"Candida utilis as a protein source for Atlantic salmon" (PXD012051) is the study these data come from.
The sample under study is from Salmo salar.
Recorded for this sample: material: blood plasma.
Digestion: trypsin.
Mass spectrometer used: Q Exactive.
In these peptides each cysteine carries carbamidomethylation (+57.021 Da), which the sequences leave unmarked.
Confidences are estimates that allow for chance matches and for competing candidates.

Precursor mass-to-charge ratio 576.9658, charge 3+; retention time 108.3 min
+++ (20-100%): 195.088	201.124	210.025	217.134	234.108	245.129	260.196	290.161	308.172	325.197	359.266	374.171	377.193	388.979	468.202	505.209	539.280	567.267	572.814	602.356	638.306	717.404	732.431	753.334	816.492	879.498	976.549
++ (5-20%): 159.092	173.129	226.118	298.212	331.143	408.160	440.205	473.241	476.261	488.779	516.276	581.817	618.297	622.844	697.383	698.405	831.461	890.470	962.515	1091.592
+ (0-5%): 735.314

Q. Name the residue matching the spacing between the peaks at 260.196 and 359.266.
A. Here the gap is 99.070, a match for valine (V) with its residue mass of 99.068.

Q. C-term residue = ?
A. It is lysine (K).

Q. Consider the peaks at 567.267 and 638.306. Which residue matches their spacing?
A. For a gap of 71.039, the match is alanine (A), with residue mass 71.037.

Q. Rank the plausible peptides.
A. HGICVADPFEMIVLK
Match confidence: 0.99
Not ruled out: none

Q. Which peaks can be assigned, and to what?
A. 260.196: y2 | 359.266: y3 | 732.431: y6 | 879.498: y7 | 976.549: y8 | 488.779: y8++ | 581.817: y10++ | 195.088: b2 | 308.172: b3 | 468.202: b4 | 567.267: b5 | 638.306: b6 | 753.334: b7 | 290.161: b3-H2O | 440.205: a4 | 217.134: internal-PF-CO | 245.129: internal-PF | 331.143: internal-GIC | 374.171: internal-PFE | 408.160: internal-FEM | 473.241: internal-EMIV | 505.209: internal-PFEM | 618.297: internal-PFEMI

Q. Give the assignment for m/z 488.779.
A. Peak m/z 488.779 -> y8++: the last 8 residues (PFEMIVLK), charge 2+.

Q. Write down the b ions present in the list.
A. b2, b3, b4, b5, b6 and b7.